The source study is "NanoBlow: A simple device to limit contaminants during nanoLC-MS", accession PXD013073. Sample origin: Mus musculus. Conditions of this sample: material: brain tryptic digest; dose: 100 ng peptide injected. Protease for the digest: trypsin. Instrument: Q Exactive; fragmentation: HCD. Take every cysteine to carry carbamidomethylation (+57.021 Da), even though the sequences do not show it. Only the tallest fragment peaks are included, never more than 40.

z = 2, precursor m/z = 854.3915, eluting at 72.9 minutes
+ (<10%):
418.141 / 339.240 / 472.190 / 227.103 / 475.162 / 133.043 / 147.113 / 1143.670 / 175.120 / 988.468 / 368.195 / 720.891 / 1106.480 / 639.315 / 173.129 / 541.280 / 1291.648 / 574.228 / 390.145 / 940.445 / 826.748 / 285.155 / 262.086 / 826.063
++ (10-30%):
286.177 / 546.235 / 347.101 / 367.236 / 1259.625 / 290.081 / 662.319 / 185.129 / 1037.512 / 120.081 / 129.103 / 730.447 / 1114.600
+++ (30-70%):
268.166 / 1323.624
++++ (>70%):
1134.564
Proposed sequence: CEGAGVPPPAFEWYK
Reliability: 0.90
Competing matches: n/a
Modified residues: only the fixed ones
Elemental formula: C80H110N18O22S
Error: -4.6 ppm
Explained intensity: 44%
Bond coverage: 7 of 14
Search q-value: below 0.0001
Source protein: Neuronal growth regulator 1 (Negr1, Q80Z24)
Location: 239-253
Protein's organism: Mus musculus
Order not fixed by the main ion series: C1-E2, P8-Y14
Fragment ions:
120.081	immonium F
129.103	y1-H2O
133.043	a1
147.113	y1
262.086	a2
285.155	internal GAGV
290.081	b2
347.101	b3
390.145	a4
418.141	b4
475.162	b5
546.235	a6
574.228	b6
639.315	internal PPPAFE
1037.512	y8
1134.564	y9